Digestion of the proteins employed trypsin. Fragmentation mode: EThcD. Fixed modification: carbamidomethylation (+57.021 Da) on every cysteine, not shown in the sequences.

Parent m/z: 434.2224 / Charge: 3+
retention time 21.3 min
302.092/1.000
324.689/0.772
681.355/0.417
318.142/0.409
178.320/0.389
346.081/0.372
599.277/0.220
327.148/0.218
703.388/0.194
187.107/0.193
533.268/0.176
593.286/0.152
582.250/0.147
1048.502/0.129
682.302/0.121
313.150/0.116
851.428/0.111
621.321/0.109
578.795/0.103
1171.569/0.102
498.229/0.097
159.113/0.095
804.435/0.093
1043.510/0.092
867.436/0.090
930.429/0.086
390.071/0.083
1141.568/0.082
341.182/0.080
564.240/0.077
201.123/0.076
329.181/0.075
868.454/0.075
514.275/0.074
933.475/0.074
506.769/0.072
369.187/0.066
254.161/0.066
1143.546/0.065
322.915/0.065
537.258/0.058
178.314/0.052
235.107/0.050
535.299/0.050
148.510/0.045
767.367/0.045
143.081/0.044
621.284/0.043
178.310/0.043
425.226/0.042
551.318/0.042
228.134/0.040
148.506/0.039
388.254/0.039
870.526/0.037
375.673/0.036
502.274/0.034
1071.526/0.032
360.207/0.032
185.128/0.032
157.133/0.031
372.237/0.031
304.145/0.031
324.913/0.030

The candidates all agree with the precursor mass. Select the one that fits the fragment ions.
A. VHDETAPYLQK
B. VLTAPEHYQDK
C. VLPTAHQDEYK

The answer is A. Series b, y, c and z, matched ions: 22 for A, 2 for B and 3 for C.

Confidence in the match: 0.99
Marked peaks:
mz,ion
324.689,y5^2+
318.142,b6-H2O^2+
599.277,c5
327.148,b6^2+
703.388,z6
593.286,z10^2+
582.250,b5
1048.502,z9
1171.569,c10
498.229,c4
804.435,z7
1043.510,c9
930.429,c8
564.240,b5-H2O
933.475,z8
369.187,c3
254.161,c2
535.299,z4
767.367,c7
551.318,y4
388.254,y3
375.673,b7^2+
360.207,y6^2+
372.237,z3